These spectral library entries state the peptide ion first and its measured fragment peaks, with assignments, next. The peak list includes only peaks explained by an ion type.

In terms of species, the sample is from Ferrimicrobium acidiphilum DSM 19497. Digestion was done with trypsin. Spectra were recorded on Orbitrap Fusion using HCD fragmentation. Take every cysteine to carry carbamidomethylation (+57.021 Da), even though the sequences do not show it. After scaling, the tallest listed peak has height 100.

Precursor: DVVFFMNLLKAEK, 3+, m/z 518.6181
130.0863/3 "y1-NH3";
147.1129/6 "y1";
187.1080/100 "a2";
215.1031/50 "b2";
219.1497/23 "int(VF-CO)";
247.1449/17 "int(VF)";
251.1226/5 "int(FM-CO)";
267.1504/15 "int(FF-CO)";
279.1173/3 "int(FM)";
295.1449/7 "int(FF)";
314.1716/10 "b3";
347.1942/7 "y3";
394.2143/4 "int(VFF)";
447.2568/3 "y11³⁺";
473.7786/11 "y8²⁺";
475.2880/10 "y4";
547.3115/58 "y9²⁺";
588.3756/14 "y5";
612.3366/4 "y10-NH3²⁺";
620.8464/64 "y10²⁺";
670.3819/62 "y11²⁺";
701.4595/10 "y6";
798.4863/5 "y7-NH3";
815.5051/33 "y7";
946.5475/40 "y8";
1076.5852/6 "y9-NH3";
1093.6154/32 "y9";
1240.6893/4 "y10"
Match confidence: 99%

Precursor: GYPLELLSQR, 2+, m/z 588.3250
136.0753/3 "immonium Y";
183.1485/12 "int(PL-CO)";
193.0962/20 "a2";
211.1433/12 "int(PL)";
221.0918/3 "b2";
318.1439/4 "b3";
340.1863/9 "int(PLE)";
390.2093/13 "y3";
453.2702/6 "int(PLEL)";
469.2749/4 "y8-H2O²⁺";
478.2818/100 "y8²⁺";
503.2937/12 "y4";
616.3777/22 "y5";
673.3518/2 "b6";
745.4191/45 "y6";
858.5028/20 "y7";
955.5545/40 "y8"
Match confidence: 99%

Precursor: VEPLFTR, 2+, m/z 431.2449
201.1236/51 "a2";
229.1175/13 "b2";
317.1899/59 "y5²⁺";
423.2380/30 "y3";
536.3212/29 "y4";
633.3737/100 "y5"
Match confidence: 95%

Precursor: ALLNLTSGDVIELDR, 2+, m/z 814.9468
157.1332/13 "a2";
185.1283/22 "b2";
228.1343/9 "int(LN)";
260.0876/13 "int(SGD)";
298.2141/8 "b3";
412.2550/12 "b4";
532.2780/8 "y4";
609.3562/6 "b6-NH3";
645.3564/10 "y5";
744.4221/13 "y6";
753.4201/11 "b8-NH3";
859.4479/7 "y7";
916.4774/27 "y8";
1003.5068/60 "y9";
1104.5548/100 "y10";
1217.6444/32 "y11";
1331.6808/36 "y12";
1444.7646/13 "y13"
Match confidence: 99%